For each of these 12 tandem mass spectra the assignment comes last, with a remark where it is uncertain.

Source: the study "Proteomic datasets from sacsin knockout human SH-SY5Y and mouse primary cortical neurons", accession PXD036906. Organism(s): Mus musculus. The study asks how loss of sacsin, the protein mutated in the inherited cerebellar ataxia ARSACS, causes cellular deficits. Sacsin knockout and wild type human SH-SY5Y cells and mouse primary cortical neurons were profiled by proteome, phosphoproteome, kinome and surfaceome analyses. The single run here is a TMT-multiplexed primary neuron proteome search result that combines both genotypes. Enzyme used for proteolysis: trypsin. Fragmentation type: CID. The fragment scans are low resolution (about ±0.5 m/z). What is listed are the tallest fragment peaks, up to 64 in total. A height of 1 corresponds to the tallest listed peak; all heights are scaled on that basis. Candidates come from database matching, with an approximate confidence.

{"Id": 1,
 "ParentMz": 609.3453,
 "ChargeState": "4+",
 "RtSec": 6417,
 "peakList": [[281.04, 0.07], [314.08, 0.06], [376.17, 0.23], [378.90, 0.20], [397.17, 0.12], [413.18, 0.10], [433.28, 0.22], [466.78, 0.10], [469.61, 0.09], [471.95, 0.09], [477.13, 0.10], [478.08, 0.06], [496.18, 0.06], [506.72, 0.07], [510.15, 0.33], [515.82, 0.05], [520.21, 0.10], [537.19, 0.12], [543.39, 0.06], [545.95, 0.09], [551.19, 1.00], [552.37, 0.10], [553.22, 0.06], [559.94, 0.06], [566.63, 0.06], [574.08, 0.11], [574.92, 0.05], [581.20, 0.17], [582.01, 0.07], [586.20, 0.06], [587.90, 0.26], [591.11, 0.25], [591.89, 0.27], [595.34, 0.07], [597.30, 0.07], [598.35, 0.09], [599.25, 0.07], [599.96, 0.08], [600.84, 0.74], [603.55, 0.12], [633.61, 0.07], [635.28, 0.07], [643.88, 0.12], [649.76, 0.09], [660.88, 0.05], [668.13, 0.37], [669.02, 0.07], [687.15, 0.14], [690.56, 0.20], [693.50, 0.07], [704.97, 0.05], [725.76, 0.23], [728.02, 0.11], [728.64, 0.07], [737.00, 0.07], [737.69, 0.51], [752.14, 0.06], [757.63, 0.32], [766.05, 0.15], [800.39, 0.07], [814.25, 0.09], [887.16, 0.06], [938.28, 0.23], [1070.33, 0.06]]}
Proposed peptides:
#1 (+229.16)-TSEIQGANQLLELFDLGK(+229.16) | 60%
Matched peaks: y1+ (376.17), y2+ (433.28), b12++ (757.63), b13++ (814.25)

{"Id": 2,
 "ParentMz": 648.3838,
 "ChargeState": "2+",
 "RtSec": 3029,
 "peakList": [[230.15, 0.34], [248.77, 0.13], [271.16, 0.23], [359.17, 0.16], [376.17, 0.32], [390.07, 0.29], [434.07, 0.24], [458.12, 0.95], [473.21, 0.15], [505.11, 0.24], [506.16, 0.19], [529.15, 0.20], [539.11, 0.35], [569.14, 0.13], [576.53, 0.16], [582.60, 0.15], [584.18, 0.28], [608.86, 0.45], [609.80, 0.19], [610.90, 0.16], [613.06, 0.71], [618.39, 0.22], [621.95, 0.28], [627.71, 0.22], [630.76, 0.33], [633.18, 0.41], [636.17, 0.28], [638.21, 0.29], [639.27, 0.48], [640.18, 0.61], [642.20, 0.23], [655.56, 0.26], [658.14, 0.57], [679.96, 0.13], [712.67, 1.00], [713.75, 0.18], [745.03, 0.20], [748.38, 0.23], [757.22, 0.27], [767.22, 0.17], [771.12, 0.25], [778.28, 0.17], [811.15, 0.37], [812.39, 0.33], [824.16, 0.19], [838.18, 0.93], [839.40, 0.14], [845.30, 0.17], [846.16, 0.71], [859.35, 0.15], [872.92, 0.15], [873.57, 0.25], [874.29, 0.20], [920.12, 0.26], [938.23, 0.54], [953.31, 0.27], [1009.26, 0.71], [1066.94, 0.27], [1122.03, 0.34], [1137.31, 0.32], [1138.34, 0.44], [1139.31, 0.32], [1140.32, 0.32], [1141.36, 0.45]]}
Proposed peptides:
#1 (+229.16)-LDAEVYK(+229.16) | 99%
Chemical formula: C54[13C]8H100N10[15N]2O17 | Monoisotopic mass: 1294.7538 Da | Bonds covered: 6 of 6 | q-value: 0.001 | From protein: Potassium/sodium hyperpolarization-activated cyclic nucleotide-gated channel 3 (Hcn3, O88705)
Matched peaks: y1+ (376.17), y2+ (539.11), y3+ (638.21), y4+ (767.22), y5+ (838.18), y6+ (953.31), b2+ (458.12), b3+ (529.15), b4+ (658.14), b5+ (757.22), precursor-H2O++ (639.27)

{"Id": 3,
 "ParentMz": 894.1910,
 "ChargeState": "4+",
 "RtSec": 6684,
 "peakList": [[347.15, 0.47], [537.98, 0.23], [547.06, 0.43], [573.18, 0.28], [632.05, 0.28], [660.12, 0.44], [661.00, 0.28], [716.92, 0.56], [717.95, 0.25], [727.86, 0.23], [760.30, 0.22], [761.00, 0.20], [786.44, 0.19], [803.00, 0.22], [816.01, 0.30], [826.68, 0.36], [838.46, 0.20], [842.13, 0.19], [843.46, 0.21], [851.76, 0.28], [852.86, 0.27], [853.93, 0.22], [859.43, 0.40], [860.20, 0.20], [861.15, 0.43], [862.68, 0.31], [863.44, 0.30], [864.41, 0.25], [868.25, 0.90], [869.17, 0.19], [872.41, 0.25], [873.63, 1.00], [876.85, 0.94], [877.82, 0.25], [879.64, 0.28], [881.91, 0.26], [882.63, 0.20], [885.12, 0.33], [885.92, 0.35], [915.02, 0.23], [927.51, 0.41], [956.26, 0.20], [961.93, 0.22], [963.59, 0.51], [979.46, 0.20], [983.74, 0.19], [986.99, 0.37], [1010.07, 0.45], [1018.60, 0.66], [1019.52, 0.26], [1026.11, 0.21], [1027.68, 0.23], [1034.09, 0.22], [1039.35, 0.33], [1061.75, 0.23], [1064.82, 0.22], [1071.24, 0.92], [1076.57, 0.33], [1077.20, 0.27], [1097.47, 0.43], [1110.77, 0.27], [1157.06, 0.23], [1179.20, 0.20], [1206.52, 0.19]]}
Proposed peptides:
#1 (+229.16)-LETTWMTAVGLSEMAAEAAYQTGADQASITAR | 90%
Chemical formula: C150[13C]4H246N39[15N]O53S2 | Monoisotopic mass: 3572.7330 Da | Bonds covered: 11 of 31 | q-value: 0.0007 | From protein: Diablo IAP-binding mitochondrial protein (Diablo, Q9JIQ3)
Matched peaks: y3+ (347.15), y5+ (547.06), y8+ (861.15), y16++ (826.68), y17++ (862.68), y19++ (963.59), y20++ (1027.68), y21++ (1071.24), b3+ (573.18), b17++ (1026.11), b19++ (1097.47)

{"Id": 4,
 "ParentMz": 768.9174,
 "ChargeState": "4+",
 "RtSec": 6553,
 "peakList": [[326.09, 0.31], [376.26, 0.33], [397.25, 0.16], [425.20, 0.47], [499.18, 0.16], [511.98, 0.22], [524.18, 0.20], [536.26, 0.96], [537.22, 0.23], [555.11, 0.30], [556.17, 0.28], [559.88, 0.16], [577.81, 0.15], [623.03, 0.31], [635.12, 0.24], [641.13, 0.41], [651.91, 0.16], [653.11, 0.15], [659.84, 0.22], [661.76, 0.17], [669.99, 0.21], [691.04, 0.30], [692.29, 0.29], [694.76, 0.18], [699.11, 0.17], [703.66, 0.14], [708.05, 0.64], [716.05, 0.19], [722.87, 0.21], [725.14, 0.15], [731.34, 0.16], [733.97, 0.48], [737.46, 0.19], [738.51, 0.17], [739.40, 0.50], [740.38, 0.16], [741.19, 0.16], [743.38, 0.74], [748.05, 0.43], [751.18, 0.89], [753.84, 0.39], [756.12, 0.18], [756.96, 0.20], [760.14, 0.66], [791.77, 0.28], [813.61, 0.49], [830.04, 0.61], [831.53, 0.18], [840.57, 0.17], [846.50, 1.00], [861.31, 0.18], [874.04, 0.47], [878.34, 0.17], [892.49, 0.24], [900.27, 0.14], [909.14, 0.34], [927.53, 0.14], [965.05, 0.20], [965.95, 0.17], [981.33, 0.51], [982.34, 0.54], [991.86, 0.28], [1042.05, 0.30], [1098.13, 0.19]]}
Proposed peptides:
#1 (+229.16)-IATLDMPSDQIAANLQAVINEVC(+57.02)K(+229.16) | 90%
Chemical formula: C127[13C]8H228N32[15N]2O42S2 | Monoisotopic mass: 3071.6401 Da | Bonds covered: 5 of 23 | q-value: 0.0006 | From protein: Large ribosomal subunit protein uL1m (Mrpl1, Q99N96)
Matched peaks: y1+ (376.26), y2+ (536.26), y5+ (878.34), y13++ (830.04), b15++ (892.49), b19++ (1098.13), y5-NH3+ (861.31), b5+ or b12++ (743.38), y2+ iso1 (537.22)

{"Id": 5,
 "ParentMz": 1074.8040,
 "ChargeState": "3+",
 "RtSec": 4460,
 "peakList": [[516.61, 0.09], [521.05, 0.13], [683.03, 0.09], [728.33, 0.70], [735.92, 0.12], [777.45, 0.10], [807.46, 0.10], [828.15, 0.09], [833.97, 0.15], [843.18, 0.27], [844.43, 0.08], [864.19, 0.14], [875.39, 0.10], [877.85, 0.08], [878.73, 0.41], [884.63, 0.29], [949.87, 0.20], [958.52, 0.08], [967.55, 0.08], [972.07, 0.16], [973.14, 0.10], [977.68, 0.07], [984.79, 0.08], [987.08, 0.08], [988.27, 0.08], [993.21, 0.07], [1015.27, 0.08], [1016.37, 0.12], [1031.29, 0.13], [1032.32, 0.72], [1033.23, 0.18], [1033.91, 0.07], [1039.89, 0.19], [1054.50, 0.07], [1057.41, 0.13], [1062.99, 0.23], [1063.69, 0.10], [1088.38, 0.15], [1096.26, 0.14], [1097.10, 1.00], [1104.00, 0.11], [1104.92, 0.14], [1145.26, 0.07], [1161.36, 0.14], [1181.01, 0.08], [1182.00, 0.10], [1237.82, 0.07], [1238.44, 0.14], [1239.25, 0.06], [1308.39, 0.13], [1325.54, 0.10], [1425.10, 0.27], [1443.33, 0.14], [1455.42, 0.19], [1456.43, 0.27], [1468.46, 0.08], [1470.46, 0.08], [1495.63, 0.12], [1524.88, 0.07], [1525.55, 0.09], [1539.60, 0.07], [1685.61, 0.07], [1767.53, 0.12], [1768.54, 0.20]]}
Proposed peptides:
#1 (+229.16)-MC(+57.02)PPLC(+57.02)SYSGLNGTPSGELEC(+57.02)C(+57.02)NAYR | 90%
Chemical formula: C130[13C]4H209N36[15N]O45S5 | Monoisotopic mass: 3221.3911 Da | Bonds covered: 13 of 25 | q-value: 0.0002 | From protein: Sorbin and SH3 domain-containing protein 2 (Sorbs2, Q3UTJ2)
Matched peaks: y5+ (683.03), y6+ (843.18), y7+ (972.07), y12+ (1455.42), y12++ (728.33), y14++ (807.46), y15++ (864.19), y17++ (949.87), y18++ (993.21), b2+ (521.05), b5+ (828.15), b8+ (1238.44), b9+ (1325.54), b11+ (1495.63), b13++ (833.97), b14+ (1767.53), b14++ (884.63), b24++ (1443.33), b25++ (1524.88), y13-NH3+ (1539.60), b7-H2O+ (1057.41), b14-H2O++ (875.39), b16-H2O++ (967.55), y7+ iso1 (973.14), b8+ iso1 (1239.25)

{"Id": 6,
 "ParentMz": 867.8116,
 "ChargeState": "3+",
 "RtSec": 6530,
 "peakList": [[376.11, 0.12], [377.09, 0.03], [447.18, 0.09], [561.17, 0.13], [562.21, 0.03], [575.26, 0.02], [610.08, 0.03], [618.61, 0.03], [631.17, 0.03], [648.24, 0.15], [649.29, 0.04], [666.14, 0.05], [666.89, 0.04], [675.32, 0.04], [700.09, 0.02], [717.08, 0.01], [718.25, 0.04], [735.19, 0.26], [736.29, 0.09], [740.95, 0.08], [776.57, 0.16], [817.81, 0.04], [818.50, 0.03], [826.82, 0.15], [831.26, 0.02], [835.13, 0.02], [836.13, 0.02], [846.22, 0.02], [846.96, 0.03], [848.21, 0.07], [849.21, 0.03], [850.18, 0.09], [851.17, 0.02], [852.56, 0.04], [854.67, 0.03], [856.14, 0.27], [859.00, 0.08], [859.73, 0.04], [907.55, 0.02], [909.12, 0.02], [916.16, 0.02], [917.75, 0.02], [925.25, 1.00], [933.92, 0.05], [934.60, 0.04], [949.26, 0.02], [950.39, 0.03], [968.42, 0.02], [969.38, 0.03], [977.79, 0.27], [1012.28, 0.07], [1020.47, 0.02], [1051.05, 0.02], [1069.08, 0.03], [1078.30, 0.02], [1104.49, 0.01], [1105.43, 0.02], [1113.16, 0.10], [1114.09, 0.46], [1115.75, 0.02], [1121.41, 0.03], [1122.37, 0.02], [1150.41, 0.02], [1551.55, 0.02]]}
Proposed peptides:
#1 (+229.16)-GISLGSYLESLMATTISSNAK(+229.16) | 99%
Chemical formula: C108[13C]8H195N25[15N]2O37S | Monoisotopic mass: 2600.4137 Da | Bonds covered: 10 of 20 | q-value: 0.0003 | From protein: PRELI domain containing protein 3A (Prelid3a, Q8VE85)
Matched peaks: y1+ (376.11), y2+ (447.18), y3+ (561.17), y4+ (648.24), y5+ (735.19), y9+ (1121.41), b8+ (1020.47), b11++ (675.32), b12++ (740.95), b13++ (776.57), b14++ (826.82), b16++ (933.92), b17++ (977.79), b20++ (1113.16), y4-NH3+ (631.17), y6-NH3+ (831.26), b14-H2O++ (817.81), b16-H2O++ (925.25), b17-H2O++ (968.42), b19-H2O++ (1069.08), y1+ iso1 (377.09), y3+ iso1 (562.21), y4+ iso1 (649.29), y5+ iso1 (736.29), y9+ iso1 (1122.37)

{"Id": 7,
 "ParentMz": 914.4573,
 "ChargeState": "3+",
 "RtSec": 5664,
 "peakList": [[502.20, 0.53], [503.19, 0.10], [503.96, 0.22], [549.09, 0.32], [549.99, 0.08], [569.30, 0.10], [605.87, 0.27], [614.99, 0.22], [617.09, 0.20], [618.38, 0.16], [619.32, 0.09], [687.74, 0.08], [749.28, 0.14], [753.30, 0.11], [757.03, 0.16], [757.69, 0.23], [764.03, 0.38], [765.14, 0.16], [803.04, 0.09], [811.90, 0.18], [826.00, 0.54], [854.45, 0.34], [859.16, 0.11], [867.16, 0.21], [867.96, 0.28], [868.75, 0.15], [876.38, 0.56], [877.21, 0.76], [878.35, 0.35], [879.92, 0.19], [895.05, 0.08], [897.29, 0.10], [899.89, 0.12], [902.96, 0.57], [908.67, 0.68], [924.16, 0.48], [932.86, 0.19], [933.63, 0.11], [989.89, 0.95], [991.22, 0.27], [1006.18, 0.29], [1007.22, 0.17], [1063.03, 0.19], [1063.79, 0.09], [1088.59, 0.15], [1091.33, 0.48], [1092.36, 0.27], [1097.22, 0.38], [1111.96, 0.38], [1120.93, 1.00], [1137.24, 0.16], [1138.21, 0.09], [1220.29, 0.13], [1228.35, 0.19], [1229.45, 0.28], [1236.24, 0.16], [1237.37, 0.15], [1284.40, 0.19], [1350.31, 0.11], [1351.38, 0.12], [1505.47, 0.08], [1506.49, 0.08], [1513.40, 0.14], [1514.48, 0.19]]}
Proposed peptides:
#1 (+229.16)-FGDSLQEMVNYHTILFDQAQR | 99%
Chemical formula: C119[13C]4H186N31[15N]O37S | Monoisotopic mass: 2740.3482 Da | Bonds covered: 13 of 20 | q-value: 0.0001 | From protein: Arf-GAP with coiled-coil, ANK repeat and PH domain-containing protein (Acap3, Q6NXL5)
Matched peaks: y4+ (502.20), y5+ (617.09), y6+ (764.03), y9+ (1091.33), y10+ (1228.35), y12+ (1505.47), y12++ (753.30), y13++ (803.04), y18++ (1097.22), b3+ (549.09), b5+ (749.28), b7+ (1006.18), b8+ (1137.24), b10+ (1350.31), b11+ (1513.40), b11++ (757.69), b12++ (826.00), b13++ (876.38), b15++ (989.89), b16++ (1063.03), b17++ (1120.93), b20++ (1284.40), b13-H2O++ (867.16), y7+ or b6+ (877.21), y15++ or b14++ (932.86), y4+ iso1 (503.19), b3+ iso1 (549.99), y6+ iso1 (765.14), b7+ iso1 (1007.22), y9+ iso1 (1092.36), b8+ iso1 (1138.21), y12+ iso1 (1506.49)

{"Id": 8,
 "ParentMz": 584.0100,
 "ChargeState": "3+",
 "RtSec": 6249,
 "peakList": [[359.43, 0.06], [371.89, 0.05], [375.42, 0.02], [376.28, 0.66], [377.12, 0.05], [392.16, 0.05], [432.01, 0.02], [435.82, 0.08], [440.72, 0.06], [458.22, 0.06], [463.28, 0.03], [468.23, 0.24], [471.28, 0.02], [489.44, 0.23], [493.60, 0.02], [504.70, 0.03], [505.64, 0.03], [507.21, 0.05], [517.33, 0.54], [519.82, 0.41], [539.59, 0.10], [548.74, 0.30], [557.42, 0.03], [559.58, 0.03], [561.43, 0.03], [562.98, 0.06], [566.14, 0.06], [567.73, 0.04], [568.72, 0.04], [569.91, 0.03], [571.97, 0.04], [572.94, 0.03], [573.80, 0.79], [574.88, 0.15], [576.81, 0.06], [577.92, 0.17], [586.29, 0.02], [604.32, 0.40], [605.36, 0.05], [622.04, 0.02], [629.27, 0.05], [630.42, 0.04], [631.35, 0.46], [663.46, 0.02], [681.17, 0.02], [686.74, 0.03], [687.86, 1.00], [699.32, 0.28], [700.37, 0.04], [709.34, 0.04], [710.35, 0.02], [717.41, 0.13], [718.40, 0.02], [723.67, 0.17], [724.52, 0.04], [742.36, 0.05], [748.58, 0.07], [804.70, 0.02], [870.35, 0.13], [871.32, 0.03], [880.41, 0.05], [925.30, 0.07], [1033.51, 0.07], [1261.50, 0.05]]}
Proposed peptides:
#1 (+229.16)-EGVNIQYLDLK(+229.16) | 99%
Chemical formula: C74[13C]8H134N16[15N]2O23 | Monoisotopic mass: 1749.0078 Da | Bonds covered: 7 of 10 | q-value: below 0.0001 | From protein: Nuclear pore complex protein Nup133 (Nup133, Q8R0G9)
Matched peaks: y1+ (376.28), y2+ (489.44), y3+ (604.32), y4+ (717.41), y5+ (880.41), y5++ (440.72), y6++ (504.70), y7++ (561.43), b4+ (629.27), b5+ (742.36), b6+ (870.35), b6++ (435.82), b7+ (1033.51), b7++ (517.33), b8++ (573.80), b9++ (631.35), b10++ (687.86), y2-H2O+ (471.28), y4-H2O+ (699.32), precursor-H2O+++ (577.92), y1+ iso1 (377.12), y3+ iso1 (605.36), y4+ iso1 (718.40), b6+ iso1 (871.32)

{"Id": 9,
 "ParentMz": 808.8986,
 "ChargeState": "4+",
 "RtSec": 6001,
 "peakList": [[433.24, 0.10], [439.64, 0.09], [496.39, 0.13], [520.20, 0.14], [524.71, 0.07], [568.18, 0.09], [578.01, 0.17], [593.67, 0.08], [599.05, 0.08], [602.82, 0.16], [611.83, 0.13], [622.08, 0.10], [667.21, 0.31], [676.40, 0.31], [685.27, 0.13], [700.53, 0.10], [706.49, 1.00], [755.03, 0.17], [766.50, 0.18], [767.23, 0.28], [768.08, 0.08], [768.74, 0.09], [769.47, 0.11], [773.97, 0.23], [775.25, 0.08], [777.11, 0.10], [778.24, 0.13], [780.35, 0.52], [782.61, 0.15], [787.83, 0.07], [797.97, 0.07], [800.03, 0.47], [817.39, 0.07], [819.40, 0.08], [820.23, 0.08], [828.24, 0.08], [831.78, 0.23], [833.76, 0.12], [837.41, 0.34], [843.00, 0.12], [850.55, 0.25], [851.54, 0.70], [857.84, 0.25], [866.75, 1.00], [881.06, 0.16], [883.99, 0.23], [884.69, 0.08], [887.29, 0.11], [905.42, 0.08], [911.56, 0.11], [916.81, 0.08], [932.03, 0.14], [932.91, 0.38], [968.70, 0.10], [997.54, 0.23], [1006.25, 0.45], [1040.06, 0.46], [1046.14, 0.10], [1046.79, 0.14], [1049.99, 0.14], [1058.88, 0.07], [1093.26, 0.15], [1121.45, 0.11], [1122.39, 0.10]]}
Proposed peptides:
#1 (+229.16)-HSPPDDLGSSFYPELGPYSSRDPDVLR | 90%
Chemical formula: C141[13C]4H215N36[15N]O47 | Monoisotopic mass: 3231.5676 Da | Bonds covered: 5 of 26 | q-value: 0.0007 | From protein: Glycoprotein endo-alpha-1,2-mannosidase-like protein (Maneal, Q6P1J0)
Matched peaks: y16++ (932.91), y17++ (1006.25), y18++ (1049.99), y19++ (1093.26), y20++ (1121.45), b7++ (496.39), b8++ (524.71), b10++ (611.83)

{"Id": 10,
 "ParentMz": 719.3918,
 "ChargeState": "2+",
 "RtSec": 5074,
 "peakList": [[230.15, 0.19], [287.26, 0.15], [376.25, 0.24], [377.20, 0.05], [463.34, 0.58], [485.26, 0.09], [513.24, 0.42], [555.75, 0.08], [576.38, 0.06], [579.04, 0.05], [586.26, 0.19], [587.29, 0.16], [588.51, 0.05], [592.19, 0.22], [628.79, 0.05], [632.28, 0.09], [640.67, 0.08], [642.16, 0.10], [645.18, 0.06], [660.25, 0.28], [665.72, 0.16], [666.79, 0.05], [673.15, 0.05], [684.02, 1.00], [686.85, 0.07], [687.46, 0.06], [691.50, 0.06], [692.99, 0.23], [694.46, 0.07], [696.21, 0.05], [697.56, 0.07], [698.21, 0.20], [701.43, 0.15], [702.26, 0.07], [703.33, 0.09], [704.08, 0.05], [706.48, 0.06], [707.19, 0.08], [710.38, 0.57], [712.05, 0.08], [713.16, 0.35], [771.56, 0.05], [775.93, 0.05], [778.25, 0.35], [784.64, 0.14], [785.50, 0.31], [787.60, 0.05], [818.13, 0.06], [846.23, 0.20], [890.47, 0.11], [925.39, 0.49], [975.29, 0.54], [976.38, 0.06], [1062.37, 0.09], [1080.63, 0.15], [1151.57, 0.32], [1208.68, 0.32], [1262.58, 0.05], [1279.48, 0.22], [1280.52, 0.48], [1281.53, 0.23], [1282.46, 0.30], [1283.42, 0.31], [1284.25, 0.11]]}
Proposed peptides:
#1 (+229.16)-GPEFWESK(+229.16) | 99%
Chemical formula: C62[13C]8H102N12[15N]2O18 | Monoisotopic mass: 1436.7706 Da | Bonds covered: 6 of 7 | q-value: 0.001 | From protein: WASH complex subunit 5 (Washc5, Q8C2E7)
Matched peaks: y1+ (376.25), y3+ (592.19), y4+ (778.25), y5+ (925.39), y7+ (1151.57), y7++ (576.38), b1+ (287.26), b3+ (513.24), b4+ (660.25), b5+ (846.23), b6+ (975.29), b7+ (1062.37), b4-H2O+ (642.16), a3+ (485.26), a4+ (632.28), y2+ or y5++ (463.34), precursor-H2O++ (710.38), y1+ iso1 (377.20), b6+ iso1 (976.38)

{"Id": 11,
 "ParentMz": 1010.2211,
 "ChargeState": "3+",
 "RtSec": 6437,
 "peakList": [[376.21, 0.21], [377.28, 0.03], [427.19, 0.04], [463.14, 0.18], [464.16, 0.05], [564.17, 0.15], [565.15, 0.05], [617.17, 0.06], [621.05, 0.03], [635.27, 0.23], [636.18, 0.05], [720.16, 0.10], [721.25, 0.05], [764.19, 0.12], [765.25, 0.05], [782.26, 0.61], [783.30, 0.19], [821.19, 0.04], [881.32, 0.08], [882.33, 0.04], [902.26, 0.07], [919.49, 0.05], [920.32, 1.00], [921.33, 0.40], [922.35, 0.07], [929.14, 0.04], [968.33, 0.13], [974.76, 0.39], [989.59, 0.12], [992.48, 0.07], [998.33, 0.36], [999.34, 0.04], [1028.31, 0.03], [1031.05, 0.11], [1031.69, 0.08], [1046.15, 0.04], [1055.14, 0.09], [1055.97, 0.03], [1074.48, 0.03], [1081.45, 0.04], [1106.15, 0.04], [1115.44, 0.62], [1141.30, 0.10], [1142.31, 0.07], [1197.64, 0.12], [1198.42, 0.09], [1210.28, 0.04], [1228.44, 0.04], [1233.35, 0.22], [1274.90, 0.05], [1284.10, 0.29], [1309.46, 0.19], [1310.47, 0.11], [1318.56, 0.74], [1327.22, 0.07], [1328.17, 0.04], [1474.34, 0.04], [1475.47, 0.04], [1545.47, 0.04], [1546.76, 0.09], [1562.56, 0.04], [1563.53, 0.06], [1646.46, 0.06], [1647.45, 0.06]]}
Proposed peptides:
#1 (+229.16)-DYLVTVPEDTSLGTQVLSVFATSK(+229.16) | 99%
Chemical formula: C131[13C]8H224N28[15N]2O44 | Monoisotopic mass: 3027.6422 Da | Bonds covered: 13 of 23 | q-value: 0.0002 | From protein: Protocadherin Fat 3 (Fat3, Q8BNA6)
Matched peaks: y1+ (376.21), y2+ (463.14), y3+ (564.17), y4+ (635.27), y5+ (782.26), y6+ (881.32), y7+ (968.33), y8+ (1081.45), y18++ (1055.14), b3+ (621.05), b4+ (720.16), b5+ (821.19), b6+ (920.32), b12+ (1562.56), b16++ (974.76), b17++ (1031.05), b18++ (1074.48), b20++ (1197.64), b22++ (1284.10), b23++ (1327.22), y4-H2O+ (617.17), y5-H2O+ (764.19), b6-H2O+ (902.26), b19-H2O++ (1115.44), b23-H2O++ (1318.56), y1+ iso1 (377.28), y2+ iso1 (464.16), y3+ iso1 (565.15), y4+ iso1 (636.18), b4+ iso1 (721.25), y5+ iso1 (783.30), y6+ iso1 (882.33), b6+ iso1 (921.33)

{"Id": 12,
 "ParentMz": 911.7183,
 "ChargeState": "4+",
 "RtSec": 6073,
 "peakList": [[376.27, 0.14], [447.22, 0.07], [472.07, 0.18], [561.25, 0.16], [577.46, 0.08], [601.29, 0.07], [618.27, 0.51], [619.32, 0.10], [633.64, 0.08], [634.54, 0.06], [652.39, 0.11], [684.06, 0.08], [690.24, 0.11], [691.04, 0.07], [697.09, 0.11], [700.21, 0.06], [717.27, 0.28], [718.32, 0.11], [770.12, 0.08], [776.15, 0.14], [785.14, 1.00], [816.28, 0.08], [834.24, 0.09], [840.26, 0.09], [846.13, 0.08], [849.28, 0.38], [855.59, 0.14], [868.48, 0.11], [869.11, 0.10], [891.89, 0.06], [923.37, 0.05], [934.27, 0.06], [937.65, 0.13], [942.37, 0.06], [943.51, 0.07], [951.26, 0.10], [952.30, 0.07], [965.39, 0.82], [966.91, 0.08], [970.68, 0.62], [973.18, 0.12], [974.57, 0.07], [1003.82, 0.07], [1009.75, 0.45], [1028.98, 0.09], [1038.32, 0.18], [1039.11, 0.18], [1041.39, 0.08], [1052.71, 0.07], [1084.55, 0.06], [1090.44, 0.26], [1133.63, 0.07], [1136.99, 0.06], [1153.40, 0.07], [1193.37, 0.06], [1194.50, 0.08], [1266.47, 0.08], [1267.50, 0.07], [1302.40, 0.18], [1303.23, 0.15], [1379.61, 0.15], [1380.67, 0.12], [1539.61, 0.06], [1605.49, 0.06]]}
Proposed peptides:
#1 (+229.16)-EIPDPDGAELLC(+57.02)C(+57.02)TFQPVNNNLTVVGNAK(+229.16) | 99%
Chemical formula: C152[13C]8H257N39[15N]2O51S2 | Monoisotopic mass: 3642.8428 Da | Bonds covered: 15 of 28 | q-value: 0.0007 | From protein: WD repeat-containing protein 13 (Wdr13, Q91V09)
Matched peaks: y1+ (376.27), y2+ (447.22), y3+ (561.25), y4+ (618.27), y5+ (717.27), y6+ (816.28), y13++ (785.14), y14++ (849.28), y16++ (973.18), b2+ (472.07), b4+ (684.06), b9+ (1153.40), b10+ (1266.47), b11+ (1379.61), b11++ (690.24), b12+ (1539.61), b15++ (974.57), b16++ (1038.32), y4-NH3+ (601.29), b14-H2O++ (891.89), b15-H2O++ (965.39), y4+ iso1 (619.32), y5+ iso1 (718.32), b10+ iso1 (1267.50), b11+ iso1 (1380.67)